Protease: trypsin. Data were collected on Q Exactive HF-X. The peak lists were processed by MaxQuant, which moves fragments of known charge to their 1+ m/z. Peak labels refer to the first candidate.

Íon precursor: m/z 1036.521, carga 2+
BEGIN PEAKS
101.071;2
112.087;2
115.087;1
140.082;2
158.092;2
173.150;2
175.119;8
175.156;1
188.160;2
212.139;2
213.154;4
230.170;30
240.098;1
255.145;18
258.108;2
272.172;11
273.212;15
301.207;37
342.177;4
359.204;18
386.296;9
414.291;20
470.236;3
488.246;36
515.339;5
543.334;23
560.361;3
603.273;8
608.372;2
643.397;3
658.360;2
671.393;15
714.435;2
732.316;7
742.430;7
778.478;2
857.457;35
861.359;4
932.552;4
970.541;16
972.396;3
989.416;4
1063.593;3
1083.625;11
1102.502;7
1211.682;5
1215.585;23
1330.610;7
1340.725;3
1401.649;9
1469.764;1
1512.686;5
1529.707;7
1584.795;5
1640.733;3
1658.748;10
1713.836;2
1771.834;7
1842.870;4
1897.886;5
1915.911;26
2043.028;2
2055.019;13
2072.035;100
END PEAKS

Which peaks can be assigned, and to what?
175.119	y1
272.172	y2
359.204	y3
488.246	y4
603.273	y5
732.316	y6
861.359	y7
989.416	y8
1102.502	y9
1215.585	y10
1330.610	y11
1401.649	y12
1529.707	y13
1658.748	y14
1771.834	y15
301.207	b1
414.291	b2
543.334	b3
671.393	b4
742.430	b5
857.457	b6
970.541	b7
1083.625	b8
1211.682	b9
1340.725	b10
1469.764	b11
1584.795	b12
1713.836	b13
158.092	y1-NH3
255.145	y2-NH3
342.177	y3-NH3
470.236	y4-H2O
972.396	y8-NH3
1512.686	y13-NH3
1640.733	y14-H2O
273.212	a1
386.296	a2
515.339	a3
643.397	a4
714.435	a5
2072.035	precursor
240.098	internal-EQ-H2O
258.108	internal-EQ
101.071	immonium Q
112.087	immonium R-NH3
230.170	intact tag

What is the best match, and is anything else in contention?
- (tmt)-AIEQADLLQEEDESPR (0.99)

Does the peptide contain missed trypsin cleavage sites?
No missed sites.